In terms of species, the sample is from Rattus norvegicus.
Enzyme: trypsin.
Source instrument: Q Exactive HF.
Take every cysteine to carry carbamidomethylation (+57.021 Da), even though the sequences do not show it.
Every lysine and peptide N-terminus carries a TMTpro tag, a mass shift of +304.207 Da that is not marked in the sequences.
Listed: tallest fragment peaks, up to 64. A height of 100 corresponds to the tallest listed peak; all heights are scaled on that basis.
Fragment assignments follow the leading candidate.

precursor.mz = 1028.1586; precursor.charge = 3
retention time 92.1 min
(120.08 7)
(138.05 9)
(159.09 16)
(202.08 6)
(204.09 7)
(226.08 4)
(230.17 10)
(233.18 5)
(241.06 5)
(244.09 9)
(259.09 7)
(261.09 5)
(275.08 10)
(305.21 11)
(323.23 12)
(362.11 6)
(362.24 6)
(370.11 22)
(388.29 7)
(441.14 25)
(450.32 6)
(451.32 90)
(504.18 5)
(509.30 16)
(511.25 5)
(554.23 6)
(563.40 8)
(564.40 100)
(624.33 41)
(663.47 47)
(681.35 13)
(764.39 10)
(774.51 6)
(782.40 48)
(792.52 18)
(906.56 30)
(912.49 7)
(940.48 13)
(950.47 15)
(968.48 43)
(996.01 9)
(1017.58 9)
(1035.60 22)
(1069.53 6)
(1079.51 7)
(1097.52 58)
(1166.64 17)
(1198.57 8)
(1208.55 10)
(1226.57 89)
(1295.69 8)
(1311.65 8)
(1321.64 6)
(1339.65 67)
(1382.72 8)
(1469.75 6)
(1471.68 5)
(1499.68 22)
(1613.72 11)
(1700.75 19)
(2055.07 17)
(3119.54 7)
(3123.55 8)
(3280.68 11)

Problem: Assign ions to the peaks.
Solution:
y1 +K	451.32
y2 +L	564.40
y3 +V	663.47
y4 +E	792.52
y5 +N	906.56
y6 +E	1035.60
y7 +M	1166.64
y8 +E	1295.69
y9 +S	1382.72
y10 +S	1469.75
b1 +G	362.24
b2 +F	509.30
b3 +N(deam)	624.33
b4 +G	681.35
b5 +T	782.40
b6 +W	968.48
b7 +E	1097.52
b8 +E	1226.57
b9 +L	1339.65
b10 +C	1499.68
b11 +N	1613.72
b12 +S	1700.75
y4-H2O	774.51
y6-H2O	1017.58
b5-H2O	764.39
b6-H2O	950.47
b7-H2O	1079.51
b8-H2O	1208.55
b9-H2O	1321.64
a6	940.48
a7	1069.53
a8	1198.57
a9	1311.65
a10	1471.68
internal NS	202.08
internal EN-H2O	226.08
internal EN	244.09
internal EE	259.09
internal EM	261.09
internal CN	275.08
internal CNS	362.11
internal EMEN	504.18
imm(F)	120.08
imm(W)	159.09
whole tag	305.21

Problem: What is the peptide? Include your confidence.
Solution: GFN(deam)GTWEELCNSSEMENEVLK
Certainty: 99%

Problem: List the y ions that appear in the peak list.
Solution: y1, y2, y3, y4, y5, y6, y7, y8, y9 and y10.

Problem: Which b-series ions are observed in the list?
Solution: b1, b2, b3, b4, b5, b6, b7, b8, b9, b10, b11 and b12.